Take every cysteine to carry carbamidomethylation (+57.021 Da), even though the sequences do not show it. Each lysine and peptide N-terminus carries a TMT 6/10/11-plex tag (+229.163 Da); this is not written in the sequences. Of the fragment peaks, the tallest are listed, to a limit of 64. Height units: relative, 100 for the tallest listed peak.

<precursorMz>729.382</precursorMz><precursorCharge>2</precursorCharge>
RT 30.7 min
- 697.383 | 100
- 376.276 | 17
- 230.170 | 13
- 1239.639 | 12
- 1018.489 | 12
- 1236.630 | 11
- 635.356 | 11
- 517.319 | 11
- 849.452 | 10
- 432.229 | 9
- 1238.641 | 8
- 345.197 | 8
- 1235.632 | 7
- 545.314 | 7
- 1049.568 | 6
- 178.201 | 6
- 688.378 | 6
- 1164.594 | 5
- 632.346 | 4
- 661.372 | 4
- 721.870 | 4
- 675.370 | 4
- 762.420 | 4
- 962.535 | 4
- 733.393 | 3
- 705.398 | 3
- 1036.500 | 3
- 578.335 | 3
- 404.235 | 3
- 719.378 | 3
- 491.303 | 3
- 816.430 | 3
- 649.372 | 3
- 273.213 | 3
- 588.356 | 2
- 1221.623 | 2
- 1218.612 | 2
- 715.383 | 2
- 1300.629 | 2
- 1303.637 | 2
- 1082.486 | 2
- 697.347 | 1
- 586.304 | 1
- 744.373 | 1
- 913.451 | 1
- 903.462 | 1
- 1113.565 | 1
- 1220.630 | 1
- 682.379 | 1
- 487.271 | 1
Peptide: DSISTM[Oxidation]SDK
Reliability: 0.99
Molecular formula: C54[13C]8H106N12[15N]2O23S | Theoretical neutral mass: 1456.7485 Da | Intensity explained: 70% | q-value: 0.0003 | Source protein: Motile sperm domain-containing protein 2 (Mospd2, Q9CWP6) | Organism: Mus musculus | Residues the ladder does not order: none
Peaks accounted for: [(376.276, "y(1)"), (491.303, "y(2)"), (578.335, "y(3)"), (913.451, "y(6)"), (1113.565, "y(8)"), (345.197, "b(1)"), (432.229, "b(2)"), (545.314, "b(3)"), (632.346, "b(4)"), (733.393, "b(5)"), (1082.486, "b(8)"), (661.372, "y(4)-CH4SO"), (762.420, "y(5)-CH4SO"), (849.452, "y(6)-CH4SO"), (962.535, "y(7)-CH4SO"), (1049.568, "y(8)-CH4SO"), (715.383, "b(5)-H2O"), (816.430, "b(6)-CH4SO"), (903.462, "b(7)-CH4SO"), (1018.489, "b(8)-CH4SO"), (404.235, "a(2)"), (517.319, "a(3)"), (705.398, "a(5)"), (697.383, "parent-CH4SO²⁺"), (230.170, "cleaved tag")]

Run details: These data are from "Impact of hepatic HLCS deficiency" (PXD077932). The specimen is from Mus musculus. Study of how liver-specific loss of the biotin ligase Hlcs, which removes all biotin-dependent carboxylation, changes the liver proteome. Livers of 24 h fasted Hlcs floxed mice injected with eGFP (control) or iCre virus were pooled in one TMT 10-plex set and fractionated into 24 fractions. Recorded for this sample: run type: fraction series; material: liver; genotype: Hlcs floxed; time: 24 h fasted; tmt mix: eGFP-injected control and iCre-injected Hlcs liver knockout; fraction: 18. The digesting enzyme was trypsin. Tandem mass spectra were obtained on Orbitrap Fusion Lumos by means of HCD fragmentation.